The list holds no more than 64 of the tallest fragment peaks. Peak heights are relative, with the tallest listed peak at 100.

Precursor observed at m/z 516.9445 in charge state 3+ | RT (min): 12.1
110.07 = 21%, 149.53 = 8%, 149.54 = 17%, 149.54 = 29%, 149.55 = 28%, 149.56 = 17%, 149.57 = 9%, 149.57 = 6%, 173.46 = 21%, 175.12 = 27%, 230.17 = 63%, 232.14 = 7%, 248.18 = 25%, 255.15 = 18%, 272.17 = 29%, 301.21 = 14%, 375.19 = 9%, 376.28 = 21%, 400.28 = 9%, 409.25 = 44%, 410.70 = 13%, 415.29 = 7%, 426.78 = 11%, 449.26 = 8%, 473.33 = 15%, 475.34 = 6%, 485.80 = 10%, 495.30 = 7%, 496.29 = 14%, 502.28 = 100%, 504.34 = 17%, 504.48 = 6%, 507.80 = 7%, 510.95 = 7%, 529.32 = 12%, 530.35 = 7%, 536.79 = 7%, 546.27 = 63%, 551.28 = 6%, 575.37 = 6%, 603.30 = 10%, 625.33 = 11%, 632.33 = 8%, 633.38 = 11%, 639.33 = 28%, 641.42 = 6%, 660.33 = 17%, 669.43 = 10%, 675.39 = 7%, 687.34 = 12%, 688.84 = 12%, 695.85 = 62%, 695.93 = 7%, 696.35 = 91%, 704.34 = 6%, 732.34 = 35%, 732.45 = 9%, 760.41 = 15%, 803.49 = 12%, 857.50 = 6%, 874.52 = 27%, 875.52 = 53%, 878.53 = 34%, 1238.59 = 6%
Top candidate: [TMT6plex]-GSGDGEMGK[TMT6plex]PR (99%)
Modified residues: a TMT 6/10/11-plex tag on the N-terminus and a TMT 6/10/11-plex tag on K9
Chemical formula: C58[13C]8H111N17[15N]2O21S
Precursor error: -1.0 ppm
Bonds covered: 5 of 10
Order taken from the database: G1-D4, M7-K9
Interpreted peaks: 175.12 [y1] | 230.17 [whole tag] | 255.15 [y2-17] | 272.17 [y2] | 409.25 [y5(2+)] | 502.28 [y7(2+)] | 510.95 [prec-18(3+)] | 546.27 [b4] | 551.28 [y8-17(2+)] | 603.30 [b5] | 639.33 [b9(2+)] | 669.43 [y4-17] | 704.34 [a6] | 732.34 [b6]

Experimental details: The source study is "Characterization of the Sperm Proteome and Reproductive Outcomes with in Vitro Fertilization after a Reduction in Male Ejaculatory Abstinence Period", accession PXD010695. The origin of the sample is Homo sapiens. Sample details: material: sperm from semen; clinical group: normal. The digest was prepared with trypsin. Spectra from Orbitrap Fusion, fragmentation method HCD.